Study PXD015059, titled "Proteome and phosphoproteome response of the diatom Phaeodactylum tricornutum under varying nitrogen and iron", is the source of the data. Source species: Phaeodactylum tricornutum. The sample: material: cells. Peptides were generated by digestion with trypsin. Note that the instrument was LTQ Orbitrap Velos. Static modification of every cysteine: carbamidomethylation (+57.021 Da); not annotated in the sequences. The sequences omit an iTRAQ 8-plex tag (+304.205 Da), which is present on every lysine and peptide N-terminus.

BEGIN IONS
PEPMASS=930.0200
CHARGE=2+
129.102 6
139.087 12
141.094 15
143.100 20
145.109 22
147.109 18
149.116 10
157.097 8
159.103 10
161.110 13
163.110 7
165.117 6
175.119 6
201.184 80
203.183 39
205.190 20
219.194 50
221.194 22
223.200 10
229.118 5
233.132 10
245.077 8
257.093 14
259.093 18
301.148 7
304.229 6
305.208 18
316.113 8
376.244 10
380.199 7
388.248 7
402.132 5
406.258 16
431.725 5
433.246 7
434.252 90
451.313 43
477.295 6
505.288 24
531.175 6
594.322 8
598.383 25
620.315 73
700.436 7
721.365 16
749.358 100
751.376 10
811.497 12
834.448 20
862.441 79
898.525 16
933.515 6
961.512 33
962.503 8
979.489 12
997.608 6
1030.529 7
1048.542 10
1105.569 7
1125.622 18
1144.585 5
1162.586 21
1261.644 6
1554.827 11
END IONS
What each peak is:
129.102 GV-CO internal
157.097 GV internal
245.077 DE internal
301.148 VSGG internal
316.113 ADE internal
406.258 a1
434.252 b1
451.313 y1
477.295 a2
505.288 b2
598.383 y2
620.315 b3
721.365 a4
749.358 b4
811.497 y5
834.448 a5
862.441 b5
898.525 y6
933.515 a6
961.512 b6
997.608 y7
1030.529 b7-H2O
1048.542 b7
1105.569 b8
1144.585 b9-H2O
1162.586 b9
1261.644 b10
Match: EADELVSGGVFK (0.99)
Modifications: only the fixed ones; Molecular formula: C69[13C]14H135N19[15N]2O26; Monoisotopic mass: 1858.0298 Da; Precursor error: -2.3 ppm; Bonds covered: 11 of 11; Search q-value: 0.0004; Protein match: RNA helicase (PHATRDRAFT_27821, B7G0R3); Organism: Phaeodactylum tricornutum; Precursor neutral mass: 1858.025 Da